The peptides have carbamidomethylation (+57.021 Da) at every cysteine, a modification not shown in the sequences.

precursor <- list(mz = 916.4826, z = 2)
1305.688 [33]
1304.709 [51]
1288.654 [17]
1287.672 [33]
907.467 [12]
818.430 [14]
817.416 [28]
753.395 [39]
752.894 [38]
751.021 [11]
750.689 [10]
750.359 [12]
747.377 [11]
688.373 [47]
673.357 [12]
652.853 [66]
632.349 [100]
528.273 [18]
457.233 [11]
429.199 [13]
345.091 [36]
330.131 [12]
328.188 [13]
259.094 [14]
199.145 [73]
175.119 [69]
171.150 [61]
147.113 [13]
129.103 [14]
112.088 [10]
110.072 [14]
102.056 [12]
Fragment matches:
y1 +R: 175.12
y5: 632.35
y6 +D: 747.38
y11: 1304.71
y11^2: 652.85
y12^2 +A: 688.37
y13^2 +E: 752.89
y14^2 +E: 817.42
b2 +VV: 199.15
b3 +E: 328.19
b4 +E: 457.23
b5 +A: 528.27
y11-NH3: 1287.67
a2: 171.15
int(EE): 259.09
int(EEA): 330.13
int(VEEA): 429.20
int(PSIFLD): 673.36
Imm-E: 102.06
Imm-R-NH3: 112.09
y13^2+i: 753.40
Leading candidate: VVEEAPSIFLDAETRR, probability 0.90
Modifications: none | Theoretical neutral mass: 1830.9476 Da | Mass error: +1.7 ppm | Explained intensity: 80% | Backbone bonds with an ion: 7 of 15 | From protein: Propionyl-CoA carboxylase alpha chain, mitochondrial (PCCA, P05165) | Position in protein: 299-314 | Residues whose order the peaks leave open: P6-L10, A12-R15

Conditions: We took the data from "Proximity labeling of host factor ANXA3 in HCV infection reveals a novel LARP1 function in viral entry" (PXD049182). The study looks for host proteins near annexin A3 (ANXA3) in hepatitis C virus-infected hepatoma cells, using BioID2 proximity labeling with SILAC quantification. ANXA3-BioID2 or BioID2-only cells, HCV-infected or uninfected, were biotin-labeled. The protein sample was treated with trypsin for digestion. Run on Q Exactive, fragmented with HCD.